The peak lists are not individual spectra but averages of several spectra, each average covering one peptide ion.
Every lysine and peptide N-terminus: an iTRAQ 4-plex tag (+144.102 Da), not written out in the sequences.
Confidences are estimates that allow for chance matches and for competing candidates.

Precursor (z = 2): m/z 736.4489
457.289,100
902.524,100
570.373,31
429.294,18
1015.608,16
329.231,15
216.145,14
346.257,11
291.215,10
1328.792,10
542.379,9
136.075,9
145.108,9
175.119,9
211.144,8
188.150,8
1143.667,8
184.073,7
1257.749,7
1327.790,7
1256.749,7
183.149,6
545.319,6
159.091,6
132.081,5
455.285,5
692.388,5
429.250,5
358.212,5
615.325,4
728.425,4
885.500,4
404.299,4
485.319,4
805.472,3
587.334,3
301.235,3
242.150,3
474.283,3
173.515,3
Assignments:
175.119	y1 +R
474.283	y3 +WL
545.319	y4 +A
692.388	y5 +F
805.472	y6 +L
902.524	y7 +P
1015.608	y8 +I
1143.667	y9 +Q
1256.749	y10 +L
216.145	b1 +A
329.231	b2 +L
457.289	b3 +Q
570.373	b4 +I
885.500	y7-17
188.150	a1
301.235	a2
429.294	a3
542.379	a4
183.149	int IP-28
211.144	int IP
242.150	int LQ
358.212	int PLF
429.250	int PLFA
615.325	int PLFAW
159.091	W immonium
145.108	cleaved tag
1257.749	y10 isotope
Possible sequences:
#1 ALQIPLFAWLR: confident
Modified residues: only the fixed ones
Share of listed intensity explained: 83%
Backbone bonds with an ion: 9 of 10
Stretches of unproven order: W9-L10

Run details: The sample under study is from Plasmodium falciparum. Which fragmentation method? HCD.